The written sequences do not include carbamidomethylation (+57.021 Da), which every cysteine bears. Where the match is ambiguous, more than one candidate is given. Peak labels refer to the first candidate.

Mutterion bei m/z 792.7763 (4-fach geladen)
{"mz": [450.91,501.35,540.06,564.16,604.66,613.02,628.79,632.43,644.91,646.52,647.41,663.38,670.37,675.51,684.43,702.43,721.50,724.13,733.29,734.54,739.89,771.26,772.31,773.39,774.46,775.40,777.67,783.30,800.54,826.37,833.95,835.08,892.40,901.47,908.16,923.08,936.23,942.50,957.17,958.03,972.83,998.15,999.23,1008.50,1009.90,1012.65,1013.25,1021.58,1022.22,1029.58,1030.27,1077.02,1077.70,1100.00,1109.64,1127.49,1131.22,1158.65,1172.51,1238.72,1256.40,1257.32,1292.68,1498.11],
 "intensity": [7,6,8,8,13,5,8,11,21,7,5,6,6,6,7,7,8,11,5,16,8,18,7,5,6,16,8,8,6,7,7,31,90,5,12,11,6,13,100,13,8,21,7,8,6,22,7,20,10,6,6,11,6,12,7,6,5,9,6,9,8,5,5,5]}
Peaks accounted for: 957.17 y16 2+ | 892.40 y15 2+ | 835.08 y14 2+ | 1012.65 y17-H2O 2+ | 998.15 b9 | 1021.58 y17 2+ | 771.26 b8-H3PO4 | 604.66 y10 2+ | 923.08 b16 2+ | 1077.02 y18-H2O 2+ | 564.16 b10 2+ | 628.79 b11 2+ | 1256.40 b11 | 999.23 b9 isotope | 772.31 b8-H3PO4 isotope | 1127.49 b10 | 1257.32 b11 isotope
Sequence: AAADS(ph)DEEEEEEDDDDDSYHNPDQYGK, probable, 90%
Modified residues: phosphorylation on S5
Monoisotopic mass: 3167.0797 Da
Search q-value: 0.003

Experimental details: The study asks which phosphorylation events depend on the kinase TAR1 in Chlamydomonas reinhardtii under photoautotrophic nitrogen-deficient conditions with air containing 5% CO2. Wild type, the tar1-1 mutant and a third line (C1, probably a complemented line) were sampled at 0, 0.5 and 6 h, with four replicates each, for phosphoproteomics. Conditions of this sample: organism: Chlamydomonas reinhardtii; material: cells; genotype: tar1-1 mutant; medium: photoautotrophic, nitrogen-deficient, air with 5% CO2. Cleavage enzyme: trypsin. Recorded on LTQ Orbitrap. Fragment m/z values are accurate only to about 0.5.